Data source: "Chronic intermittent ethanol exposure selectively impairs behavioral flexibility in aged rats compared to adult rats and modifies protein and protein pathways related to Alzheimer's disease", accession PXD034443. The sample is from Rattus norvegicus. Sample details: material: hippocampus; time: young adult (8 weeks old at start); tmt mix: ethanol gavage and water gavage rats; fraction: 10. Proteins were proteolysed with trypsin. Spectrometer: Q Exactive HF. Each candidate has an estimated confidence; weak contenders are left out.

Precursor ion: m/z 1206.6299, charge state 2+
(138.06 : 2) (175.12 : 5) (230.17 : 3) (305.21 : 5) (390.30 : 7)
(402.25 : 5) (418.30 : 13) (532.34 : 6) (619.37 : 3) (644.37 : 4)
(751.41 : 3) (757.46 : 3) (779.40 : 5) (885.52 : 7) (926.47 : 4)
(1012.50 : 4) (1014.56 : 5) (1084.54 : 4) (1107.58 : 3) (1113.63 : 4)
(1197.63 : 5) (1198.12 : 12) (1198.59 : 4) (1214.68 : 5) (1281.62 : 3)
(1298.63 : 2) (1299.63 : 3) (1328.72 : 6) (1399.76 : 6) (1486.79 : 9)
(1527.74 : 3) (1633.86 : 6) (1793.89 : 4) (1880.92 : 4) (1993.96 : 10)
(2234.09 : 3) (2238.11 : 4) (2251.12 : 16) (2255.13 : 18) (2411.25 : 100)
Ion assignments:
m/z 175.12: y1 +R
m/z 402.25: y3 +NL
m/z 644.37: y5 +LE
m/z 757.46: y6 +I
m/z 885.52: y7 +Q
m/z 1014.56: y8 +E
m/z 1113.63: y9 +V
m/z 1214.68: y10 +T
m/z 1328.72: y11 +N
m/z 1399.76: y12 +A
m/z 1486.79: y13 +S
m/z 1633.86: y14 +F
m/z 1793.89: y15 +C[Carbamidomethyl]
m/z 1880.92: y16 +S
m/z 418.30: b1 +[TMTpro]-I
m/z 532.34: b2 +N
m/z 619.37: b3 +S
m/z 779.40: b4 +C[Carbamidomethyl]
m/z 926.47: b5 +F
m/z 1084.54: b7 +SA
m/z 1198.59: b8 +N
m/z 1299.63: b9 +T
m/z 1527.74: b11 +VE
m/z 1281.62: b9-H2O
m/z 390.30: a1
m/z 751.41: a4
m/z 1197.63: parent-H2O^2
m/z 1198.12: parent-NH3^2
m/z 305.21: intact tag
Peptide candidates:
1) [TMTpro]-INSC[Carbamidomethyl]FSANTVEQILENLR (0.99)
Molecular formula: C97[13C]7H171N27[15N]2O34S
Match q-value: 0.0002
Source protein: 3-hydroxyisobutyryl-CoA hydrolase, mitochondrial (Hibch, Q5XIE6)
Measured neutral mass: 2411.245 Da
Residues the ladder does not order: L14-E15, N16-L17